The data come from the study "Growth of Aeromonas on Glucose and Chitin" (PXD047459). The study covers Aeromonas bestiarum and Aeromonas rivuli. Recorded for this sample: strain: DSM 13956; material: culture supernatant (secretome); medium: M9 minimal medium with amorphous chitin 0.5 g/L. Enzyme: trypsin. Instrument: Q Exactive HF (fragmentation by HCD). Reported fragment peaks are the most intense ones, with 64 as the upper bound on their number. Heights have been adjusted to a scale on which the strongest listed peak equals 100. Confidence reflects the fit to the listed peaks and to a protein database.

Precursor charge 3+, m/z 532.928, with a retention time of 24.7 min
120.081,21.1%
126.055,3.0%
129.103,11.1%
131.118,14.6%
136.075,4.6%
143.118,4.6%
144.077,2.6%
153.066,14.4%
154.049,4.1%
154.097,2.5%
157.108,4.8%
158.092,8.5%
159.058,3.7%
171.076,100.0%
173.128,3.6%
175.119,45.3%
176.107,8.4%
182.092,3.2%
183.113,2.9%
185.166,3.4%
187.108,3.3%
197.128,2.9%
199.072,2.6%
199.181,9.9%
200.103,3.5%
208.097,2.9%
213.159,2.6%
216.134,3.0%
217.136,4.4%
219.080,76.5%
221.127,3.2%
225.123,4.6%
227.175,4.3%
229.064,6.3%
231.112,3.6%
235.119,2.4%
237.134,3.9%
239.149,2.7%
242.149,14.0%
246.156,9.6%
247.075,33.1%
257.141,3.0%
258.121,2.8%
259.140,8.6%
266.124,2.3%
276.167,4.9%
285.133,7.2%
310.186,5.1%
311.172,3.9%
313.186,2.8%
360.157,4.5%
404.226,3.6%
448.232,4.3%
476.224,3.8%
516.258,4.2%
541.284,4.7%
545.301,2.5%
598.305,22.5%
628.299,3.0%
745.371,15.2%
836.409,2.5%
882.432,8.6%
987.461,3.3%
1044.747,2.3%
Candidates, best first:
1. DMLQAGVHFGHQTR | 99%
Modified residues: none; Formula: C68H105N23O20S; Monoisotopic mass: 1595.7627 Da; Intensity explained: 52%; Bond coverage: 9 of 13; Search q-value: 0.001; Precursor neutral mass: 1595.762 Da; Order not fixed by the main ion series: D1-M2, Q4-V7
Assigned peaks: a2 (219.080), y1 (175.119), b2 (247.075), y5 (598.305), imm F (120.081), y6 (745.371), int. LQ (242.149), y2-NH3 (259.140), y7 (882.432), y1-NH3 (158.092), int. HF (285.133), b2-H2O (229.064), y2 (276.167), y1-H2O (157.108), y4 (541.284), b3 (360.157), int. VH (237.134), y3 (404.226), int. QA (200.103), int. HF-CO (257.141), int. LQA (313.186), int. HQ (266.124)